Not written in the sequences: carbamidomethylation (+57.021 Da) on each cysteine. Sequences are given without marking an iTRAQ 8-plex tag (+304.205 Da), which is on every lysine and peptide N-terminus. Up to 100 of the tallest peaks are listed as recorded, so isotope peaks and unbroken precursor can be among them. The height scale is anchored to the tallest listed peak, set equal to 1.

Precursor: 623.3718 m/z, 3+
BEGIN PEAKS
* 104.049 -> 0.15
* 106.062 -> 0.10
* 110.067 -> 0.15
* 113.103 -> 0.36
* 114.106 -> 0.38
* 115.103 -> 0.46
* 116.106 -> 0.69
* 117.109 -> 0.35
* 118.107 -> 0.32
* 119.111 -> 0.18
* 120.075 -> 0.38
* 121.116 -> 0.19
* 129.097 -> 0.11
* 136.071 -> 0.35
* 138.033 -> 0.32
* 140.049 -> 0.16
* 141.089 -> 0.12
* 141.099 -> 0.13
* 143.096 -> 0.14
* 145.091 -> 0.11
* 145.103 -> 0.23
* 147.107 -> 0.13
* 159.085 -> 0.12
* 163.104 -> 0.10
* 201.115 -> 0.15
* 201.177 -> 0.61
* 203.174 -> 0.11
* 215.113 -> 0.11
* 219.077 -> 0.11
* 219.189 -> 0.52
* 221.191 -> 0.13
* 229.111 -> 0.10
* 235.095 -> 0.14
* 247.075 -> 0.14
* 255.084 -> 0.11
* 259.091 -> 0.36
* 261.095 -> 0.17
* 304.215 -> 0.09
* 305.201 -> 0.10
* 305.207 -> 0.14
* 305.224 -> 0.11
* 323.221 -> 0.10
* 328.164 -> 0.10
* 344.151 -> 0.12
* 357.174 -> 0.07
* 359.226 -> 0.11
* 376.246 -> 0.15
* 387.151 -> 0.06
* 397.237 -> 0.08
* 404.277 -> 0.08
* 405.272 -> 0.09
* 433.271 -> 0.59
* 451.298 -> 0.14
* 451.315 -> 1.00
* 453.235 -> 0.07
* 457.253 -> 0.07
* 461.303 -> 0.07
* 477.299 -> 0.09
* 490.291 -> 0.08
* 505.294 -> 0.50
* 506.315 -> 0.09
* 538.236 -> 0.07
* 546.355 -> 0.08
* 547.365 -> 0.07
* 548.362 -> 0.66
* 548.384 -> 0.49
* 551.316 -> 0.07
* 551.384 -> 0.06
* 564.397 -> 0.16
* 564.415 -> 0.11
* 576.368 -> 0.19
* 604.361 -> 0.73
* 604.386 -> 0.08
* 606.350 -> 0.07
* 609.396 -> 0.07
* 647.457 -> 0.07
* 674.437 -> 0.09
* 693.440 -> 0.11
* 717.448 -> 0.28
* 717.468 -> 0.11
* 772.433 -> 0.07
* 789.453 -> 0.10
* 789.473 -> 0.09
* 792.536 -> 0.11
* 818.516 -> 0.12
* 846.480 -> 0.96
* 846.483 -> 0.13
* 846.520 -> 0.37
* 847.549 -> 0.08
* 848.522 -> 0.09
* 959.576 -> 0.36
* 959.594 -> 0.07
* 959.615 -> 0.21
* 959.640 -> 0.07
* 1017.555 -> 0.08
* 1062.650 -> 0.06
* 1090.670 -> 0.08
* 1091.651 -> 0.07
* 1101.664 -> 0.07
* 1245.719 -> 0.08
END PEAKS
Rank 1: AEVLELMMVPK
How sure: 99%
Mods: only the fixed ones; Calculated mass: 1867.0772 Da; Order not fixed by the main ion series: M7-V9
Peaks accounted for: 451.315 is y1, 604.361 is b3, 116.106 is reporter ion, 548.362 is y2, 505.294 is b2, 115.103 is reporter ion, 114.106 is reporter ion, 113.103 is reporter ion, 959.576 is b6, 117.109 is reporter ion, 118.107 is reporter ion, 717.448 is b4, 576.368 is a3, 121.116 is reporter ion, 119.111 is reporter ion, 376.246 is b1, 846.483 is b5, 477.299 is a2

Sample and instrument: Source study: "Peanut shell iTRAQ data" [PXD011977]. Species sampled: Arachis hypogaea. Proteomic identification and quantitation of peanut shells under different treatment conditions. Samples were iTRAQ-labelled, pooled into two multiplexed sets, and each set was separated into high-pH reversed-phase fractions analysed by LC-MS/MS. Sample conditions: run type: fraction series; material: shell; extract: high-pH reversed-phase peptide fraction; itraq channels: mixed treatment conditions. Cleavage enzyme: trypsin. Source instrument: TripleTOF 5600.